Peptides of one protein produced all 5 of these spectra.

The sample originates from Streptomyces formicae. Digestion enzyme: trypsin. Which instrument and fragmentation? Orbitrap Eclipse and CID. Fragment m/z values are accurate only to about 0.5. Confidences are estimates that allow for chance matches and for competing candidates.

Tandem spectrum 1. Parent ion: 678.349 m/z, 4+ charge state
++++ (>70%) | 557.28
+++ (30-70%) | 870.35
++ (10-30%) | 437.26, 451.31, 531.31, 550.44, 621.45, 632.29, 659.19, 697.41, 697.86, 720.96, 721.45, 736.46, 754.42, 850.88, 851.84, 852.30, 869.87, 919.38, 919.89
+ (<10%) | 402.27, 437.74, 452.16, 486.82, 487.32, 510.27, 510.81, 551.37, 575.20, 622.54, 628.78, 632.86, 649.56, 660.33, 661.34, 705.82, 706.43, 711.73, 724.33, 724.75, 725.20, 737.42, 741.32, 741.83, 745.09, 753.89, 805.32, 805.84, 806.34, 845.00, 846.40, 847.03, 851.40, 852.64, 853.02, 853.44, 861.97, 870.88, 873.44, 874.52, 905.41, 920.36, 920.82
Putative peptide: [+304.2071]-REWQDEDFAQEVHDAVK[+304.2071] (secure)
Explained peaks:
- 437.26: y5++
- 451.31: y1
- 452.16: y1 iso1
- 510.27: b5++
- 550.44: y2
- 621.45: y3
- 622.54: y3 iso1
- 632.29: b7++
- 659.19: b13+++
- 736.46: y4
- 737.42: y4 iso1
- 846.40: y12++
- 870.35: b11++
- 873.44: y5
- 874.52: y5 iso1
- 919.89: b12++

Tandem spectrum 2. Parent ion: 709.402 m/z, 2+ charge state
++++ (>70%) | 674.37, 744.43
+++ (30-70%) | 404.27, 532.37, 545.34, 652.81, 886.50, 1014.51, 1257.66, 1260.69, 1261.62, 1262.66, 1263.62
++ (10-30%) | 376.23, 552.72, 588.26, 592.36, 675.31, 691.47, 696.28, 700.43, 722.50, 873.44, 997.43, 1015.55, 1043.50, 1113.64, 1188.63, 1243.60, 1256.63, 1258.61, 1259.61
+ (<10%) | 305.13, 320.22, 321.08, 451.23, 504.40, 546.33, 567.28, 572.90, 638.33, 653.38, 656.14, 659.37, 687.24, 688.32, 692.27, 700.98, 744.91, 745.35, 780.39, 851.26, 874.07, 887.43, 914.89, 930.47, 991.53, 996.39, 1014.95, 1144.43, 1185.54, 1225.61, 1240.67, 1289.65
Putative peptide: [+304.2071]-VQPDEGITVR (secure)
Explained peaks:
- 376.23: a1
- 404.27: b1
- 504.40: a2
- 532.37: b2
- 545.34: y5
- 546.33: y5 iso1
- 674.37: y6
- 675.31: y6 iso1
- 700.43: p-H2O++
- 744.43: b4
- 873.44: b5
- 886.50: y8
- 887.43: y8 iso1
- 930.47: b6
- 997.43: y9-NH3
- 1014.51: y9
- 1043.50: b7
- 1225.61: b9-H2O
- 1243.60: b9

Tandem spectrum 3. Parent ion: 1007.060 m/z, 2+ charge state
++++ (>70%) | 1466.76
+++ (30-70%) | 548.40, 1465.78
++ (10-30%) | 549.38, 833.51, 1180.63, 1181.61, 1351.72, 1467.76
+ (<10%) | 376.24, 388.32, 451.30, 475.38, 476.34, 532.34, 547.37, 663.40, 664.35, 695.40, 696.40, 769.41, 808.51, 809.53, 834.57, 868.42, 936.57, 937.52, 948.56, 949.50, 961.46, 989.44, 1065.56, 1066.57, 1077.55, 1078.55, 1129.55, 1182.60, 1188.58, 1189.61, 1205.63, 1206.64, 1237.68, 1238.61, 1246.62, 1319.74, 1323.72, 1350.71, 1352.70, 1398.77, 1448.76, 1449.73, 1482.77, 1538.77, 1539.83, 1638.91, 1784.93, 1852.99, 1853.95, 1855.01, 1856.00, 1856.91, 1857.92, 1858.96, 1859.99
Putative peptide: [+304.2071]-AVGYLQEDGIDPK[+304.2071] (secure)
Explained peaks:
- 376.24: b1
- 451.30: y1
- 475.38: b2
- 476.34: b2 iso1
- 532.34: b3
- 548.40: y2
- 549.38: y2 iso1
- 663.40: y3
- 664.35: y3 iso1
- 695.40: b4
- 696.40: b4 iso1
- 808.51: b5
- 833.51: y5
- 936.57: b6
- 948.56: y6
- 949.50: y6 iso1
- 1065.56: b7
- 1180.63: b8
- 1237.68: b9
- 1350.71: b10
- 1448.76: b11-NH3
- 1449.73: b11-NH3 iso1
- 1465.78: b11

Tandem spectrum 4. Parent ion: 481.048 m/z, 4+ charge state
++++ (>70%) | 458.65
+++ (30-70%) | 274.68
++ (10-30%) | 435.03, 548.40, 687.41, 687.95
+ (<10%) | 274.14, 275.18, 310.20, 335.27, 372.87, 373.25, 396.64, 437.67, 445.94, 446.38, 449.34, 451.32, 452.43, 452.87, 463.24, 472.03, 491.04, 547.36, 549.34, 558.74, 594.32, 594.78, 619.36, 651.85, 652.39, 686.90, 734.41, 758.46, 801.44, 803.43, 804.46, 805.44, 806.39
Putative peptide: [+304.2071]-K[+304.2071]HELADAPK[+304.2071] (secure)
Explained peaks:
- 274.68: y2++
- 310.20: y3++
- 396.64: b5+++
- 435.03: b6+++
- 451.32: y1
- 458.65: b7+++
- 548.40: y2
- 549.34: y2 iso1
- 651.85: b6++
- 687.41: b7++
- 805.44: y5
- 806.39: y5 iso1

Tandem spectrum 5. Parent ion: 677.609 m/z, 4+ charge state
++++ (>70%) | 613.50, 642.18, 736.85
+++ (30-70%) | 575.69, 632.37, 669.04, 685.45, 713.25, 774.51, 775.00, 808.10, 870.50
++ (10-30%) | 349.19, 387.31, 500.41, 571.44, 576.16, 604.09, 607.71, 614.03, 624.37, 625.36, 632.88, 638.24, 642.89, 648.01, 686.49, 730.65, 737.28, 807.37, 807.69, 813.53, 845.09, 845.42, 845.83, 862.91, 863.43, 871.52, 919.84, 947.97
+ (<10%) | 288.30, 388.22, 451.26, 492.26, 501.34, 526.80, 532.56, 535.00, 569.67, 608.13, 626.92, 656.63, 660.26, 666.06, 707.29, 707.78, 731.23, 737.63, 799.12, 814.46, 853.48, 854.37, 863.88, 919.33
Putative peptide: [+304.2071]-APHSPFDHTATEELGQNAIVIR (secure)
Explained peaks:
- 288.30: y2
- 349.19: b4++
- 387.31: y3
- 388.22: y3 iso1
- 492.26: y9++
- 500.41: y4
- 501.34: y4 iso1
- 571.44: y5
- 575.69: b13+++
- 613.50: b14+++
- 632.37: b15+++
- 648.01: b9++
- 685.45: y6
- 686.49: y6 iso1
- 713.25: b17+++
- 736.85: b18+++
- 774.51: b19+++
- 813.53: y7
- 814.46: y7 iso1
- 853.48: y8-NH3
- 862.91: b13++
- 870.50: y8
- 871.52: y8 iso1
- 947.97: b15++

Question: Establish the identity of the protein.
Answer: Glucose-6-phosphate 1-dehydrogenase (zwf, A0A291Q587).

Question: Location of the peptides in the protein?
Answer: REWQDEDFAQEVHDAVK (25-41), KHELADAPK (113-121), AVGYLQEDGIDPK (280-292), APHSPFDHTATEELGQNAIVIR (337-358), VQPDEGITVR (359-368).

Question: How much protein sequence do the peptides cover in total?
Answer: Together they cover 71 out of 469 residues (15%).